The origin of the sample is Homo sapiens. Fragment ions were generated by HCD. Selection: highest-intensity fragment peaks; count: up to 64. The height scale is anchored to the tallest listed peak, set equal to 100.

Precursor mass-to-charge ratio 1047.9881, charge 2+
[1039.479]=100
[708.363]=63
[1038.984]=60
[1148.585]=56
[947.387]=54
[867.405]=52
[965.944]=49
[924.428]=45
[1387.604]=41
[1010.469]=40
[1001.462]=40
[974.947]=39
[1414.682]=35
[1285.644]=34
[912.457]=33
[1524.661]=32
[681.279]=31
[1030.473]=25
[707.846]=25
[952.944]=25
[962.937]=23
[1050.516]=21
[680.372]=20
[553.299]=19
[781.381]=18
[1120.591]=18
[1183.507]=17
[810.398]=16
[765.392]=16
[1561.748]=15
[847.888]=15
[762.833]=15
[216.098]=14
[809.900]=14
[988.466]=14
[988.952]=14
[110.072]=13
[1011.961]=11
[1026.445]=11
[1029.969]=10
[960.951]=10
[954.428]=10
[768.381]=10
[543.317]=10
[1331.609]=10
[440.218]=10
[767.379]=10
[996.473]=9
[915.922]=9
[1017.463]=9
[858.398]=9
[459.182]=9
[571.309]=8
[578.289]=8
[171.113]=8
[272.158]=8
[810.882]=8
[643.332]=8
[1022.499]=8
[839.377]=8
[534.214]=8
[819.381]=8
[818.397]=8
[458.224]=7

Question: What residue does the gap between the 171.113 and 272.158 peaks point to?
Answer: The match is threonine (T): gap 101.045, residue mass 101.048.

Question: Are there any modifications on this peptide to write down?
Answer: The answer is no.

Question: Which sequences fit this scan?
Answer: GLTEGLHGFHVHEFGDNTAG (99%)

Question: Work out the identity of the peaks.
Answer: y6 (534.214), y7 (681.279), y9 (947.387), y11 (1183.507), y13 (1387.604), y14 (1524.661), y14(2+) (762.833), y15(2+) (819.381), y16(2+) (847.888), y18(2+) (962.937), b2 (171.113), b3 (272.158), b5 (458.224), b6 (571.309), b7 (708.363), b8 (765.392), b9 (912.457), b11 (1148.585), b12 (1285.644), b12(2+) (643.332), b13 (1414.682), b13(2+) (707.846), b14 (1561.748), b14(2+) (781.381), b15(2+) (809.900), b16(2+) (867.405), b17(2+) (924.428), b18(2+) (974.947), b19(2+) (1010.469), y5-H2O (459.182), y16-NH3(2+) (839.377), y18-NH3(2+) (954.428), b5-H2O (440.218), b6-H2O (553.299), b16-H2O(2+) (858.398), b17-NH3(2+) (915.922), b18-H2O(2+) (965.944), b19-H2O(2+) (1001.462), a6 (543.317), a7 (680.372), a11 (1120.591), precursor-H2O(2+) (1038.984), precursor-NH3(2+) (1039.479), int. NT (216.098), Imm-H (110.072), b15(2+) 13C (810.398)

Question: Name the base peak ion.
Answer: m/z 1039.479 is labelled precursor-NH3(2+), which refers to the whole peptide after loss of ammonia.

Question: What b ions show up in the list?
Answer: b2, b3, b5, b6, b7, b8, b9, b11, b12, b13, b14, b15, b16, b17, b18 and b19.